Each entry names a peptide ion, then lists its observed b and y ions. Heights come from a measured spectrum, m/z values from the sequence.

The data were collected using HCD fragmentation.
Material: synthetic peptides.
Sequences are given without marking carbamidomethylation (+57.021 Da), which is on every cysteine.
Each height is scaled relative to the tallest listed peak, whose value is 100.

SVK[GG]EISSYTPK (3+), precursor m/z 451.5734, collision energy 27
(147.113, 7) [y1]
(187.108, 36) [b2]
(244.166, 52) [y2]
(254.642, 2) [y4 2+]
(279.648, 4) [b4 2+]
(298.158, 3) [y5 2+]
(336.190, 1) [b5 2+]
(341.674, 4) [y6 2+]
(345.213, 16) [y3]
(379.706, 2) [b6 2+]
(429.246, 8) [b3]
(508.277, 18) [y4]
(558.288, 26) [b4]
(583.806, 28) [y9 2+]
(595.309, 48) [y5]
(633.340, 2) [y10 2+]
(671.372, 8) [b5]
(682.341, 100) [y6]
(758.404, 2) [b6]
(795.425, 15) [y7]
(845.436, 1) [b7]
(924.467, 7) [y8]

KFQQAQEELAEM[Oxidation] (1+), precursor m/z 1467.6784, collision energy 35
(166.053, 22) [y1]
(276.171, 29) [b2]
(295.096, 22) [y2]
(366.133, 23) [y3]
(404.229, 54) [b3]
(479.217, 18) [y4]
(532.288, 48) [b4]
(603.325, 100) [b5]
(608.260, 8) [y5]
(731.383, 66) [b6]
(737.302, 5) [y6]
(860.426, 76) [b7]
(865.361, 7) [y7]
(989.469, 83) [b8]
(1102.553, 56) [b9]
(1173.590, 31) [b10]
(1302.632, 8) [b11]

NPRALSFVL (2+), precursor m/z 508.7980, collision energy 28
(132.102, 19) [y1]
(231.170, 13) [y2]
(320.182, 2) [b6 2+]
(393.716, 7) [b7 2+]
(443.251, 2) [b8 2+]
(552.325, 8) [b5]
(639.357, 16) [b6]
(786.426, 100) [b7]
(885.494, 33) [b8]

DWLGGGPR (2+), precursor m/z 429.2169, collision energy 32
(175.119, 13) [y1]
(272.172, 4) [y2]
(302.114, 42) [b2]
(329.193, 3) [y3]
(386.215, 9) [y4]
(443.236, 100) [y5]
(556.320, 92) [y6]

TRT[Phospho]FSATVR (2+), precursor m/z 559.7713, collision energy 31
(175.119, 93) [y1]
(258.156, 40) [b2]
(274.187, 9) [y2]
(375.235, 14) [y3]
(439.170, 37) [b3]
(446.272, 18) [y4]
(509.247, 14) [y8 2+]
(680.373, 100) [y6]
(845.355, 10) [b7]
(861.387, 12) [y7]

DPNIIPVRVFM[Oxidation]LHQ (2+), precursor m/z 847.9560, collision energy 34
(147.076, 16) [y1]
(213.087, 23) [b2]
(284.135, 60) [y2]
(327.130, 100) [b3]
(397.219, 8) [y3]
(440.214, 98) [b4]
(544.255, 4) [y4]
(553.298, 23) [b5]
(571.811, 9) [y9 2+]
(628.353, 5) [y10 2+]
(649.850, 2) [b11 2+]
(650.351, 2) [b6]
(684.895, 3) [y11 2+]
(691.323, 2) [y5]
(741.916, 3) [y12 2+]
(749.419, 1) [b7]
(774.921, 5) [b13 2+]
(790.443, 48) [y13 2+]
(905.520, 4) [b8]
(946.493, 3) [y7]
(1004.589, 2) [b9]
(1142.614, 67) [y9]
(1151.657, 3) [b10]
(1255.698, 17) [y10]
(1298.693, 4) [b11]
(1368.782, 3) [y11]
(1411.777, 6) [b12]